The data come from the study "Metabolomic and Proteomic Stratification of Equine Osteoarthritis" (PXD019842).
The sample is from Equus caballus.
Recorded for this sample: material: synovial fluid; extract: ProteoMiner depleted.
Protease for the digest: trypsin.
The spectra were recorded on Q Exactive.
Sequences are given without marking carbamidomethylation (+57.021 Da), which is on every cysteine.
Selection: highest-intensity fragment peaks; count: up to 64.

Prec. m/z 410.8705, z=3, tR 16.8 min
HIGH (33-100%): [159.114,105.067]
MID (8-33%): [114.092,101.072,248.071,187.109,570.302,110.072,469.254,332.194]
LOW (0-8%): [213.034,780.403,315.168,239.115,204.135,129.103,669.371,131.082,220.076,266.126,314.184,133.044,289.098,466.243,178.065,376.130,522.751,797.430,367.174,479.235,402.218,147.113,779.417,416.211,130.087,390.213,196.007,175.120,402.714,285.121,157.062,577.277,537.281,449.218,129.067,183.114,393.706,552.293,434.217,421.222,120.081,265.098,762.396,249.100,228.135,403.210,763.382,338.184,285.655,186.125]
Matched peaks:
| m/z | ion |
|---|---|
| 147.113 | y_1 +K |
| 204.135 | y_2 +G |
| 332.194 | y_3 +Q |
| 469.254 | y_4 +H |
| 570.302 | y_5 +T |
| 285.655 | y_5++ |
| 669.371 | y_6 +V |
| 797.430 | y_7 +Q |
| 479.235 | y_8++ +C |
| 522.751 | y_9++ +S |
| 187.109 | b_2 +SV |
| 129.103 | y_1-H2O |
| 130.087 | y_1-NH3 |
| 186.125 | y_2-H2O |
| 314.184 | y_3-H2O |
| 315.168 | y_3-NH3 |
| 552.293 | y_5-H2O |
| 779.417 | y_7-H2O |
| 780.403 | y_7-NH3 |
| 390.213 | y_7-H2O++ |
| 159.114 | a_2 |
| 220.076 | internal-SC-CO |
| 228.135 | internal-QV |
| 239.115 | internal-TH |
| 248.071 | internal-SC |
| 266.126 | internal-HQ |
| 289.098 | internal-CQ |
| 338.184 | internal-VTH |
| 367.174 | internal-THQ |
| 376.130 | internal-SCQ |
| 466.243 | internal-QVTH |
| 101.072 | immonium Q |
| 110.072 | immonium H |
| 133.044 | immonium C(cam) |
First choice: SVSCQVTHQGK (confident, 99%)
Elemental formula: C49H83N17O18S | Calculated mass: 1229.5823 Da | Error: +6.0 ppm | Intensity explained: 72% | Bonds covered: 9 of 10 | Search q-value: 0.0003 | Termini: one end was not made by the enzyme | Order taken from the database: S1-V2